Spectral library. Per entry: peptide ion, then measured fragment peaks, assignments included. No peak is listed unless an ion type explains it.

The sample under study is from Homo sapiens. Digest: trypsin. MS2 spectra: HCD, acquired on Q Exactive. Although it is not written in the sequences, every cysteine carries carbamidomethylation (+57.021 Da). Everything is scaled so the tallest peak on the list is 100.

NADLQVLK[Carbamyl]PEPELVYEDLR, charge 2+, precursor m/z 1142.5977
169.060; 2% "b2-NH3"
175.118; 2% "y1"
186.087; 10% "b2"
201.122; 2% "internal DL-CO"
227.100; 2% "internal PE"
228.132; 2% "internal QV"
229.117; 2% "internal DL"
242.149; 4% "internal LQ"
288.202; 17% "y2"
301.113; 11% "b3"
341.217; 4% "internal LQV"
357.175; 3% "internal DLQ"
386.201; 2% "y3-NH3"
396.185; 2% "b4-H2O"
397.169; 1% "b4-NH3"
403.227; 2% "y3"
414.197; 10% "b4"
428.213; 2% "internal ADLQ"
456.242; 2% "internal DLQV"
524.245; 3% "b5-H2O"
525.230; 2% "b5-NH3"
542.255; 9% "b5"
623.312; 2% "b6-H2O"
624.299; 5% "b6-NH3"
641.323; 13% "b6"
665.345; 2% "internal PEPELV"
695.331; 4% "y5"
737.382; 3% "b7-NH3"
754.403; 4% "b7"
794.404; 2% "y6"
907.491; 5% "y7"
925.498; 2% "b8"
1133.579; 19% "y9"
1262.623; 3% "y10"
1341.658; 2% "y11-H2O"
1342.653; 3% "y11-NH3"
1359.675; 100% "y11"
1513.745; 8% "y12-NH3"
1530.766; 5% "y12"
1626.833; 9% "y13-NH3"
1643.832; 3% "y13"
1725.891; 5% "y14-NH3"
Match probability: 90%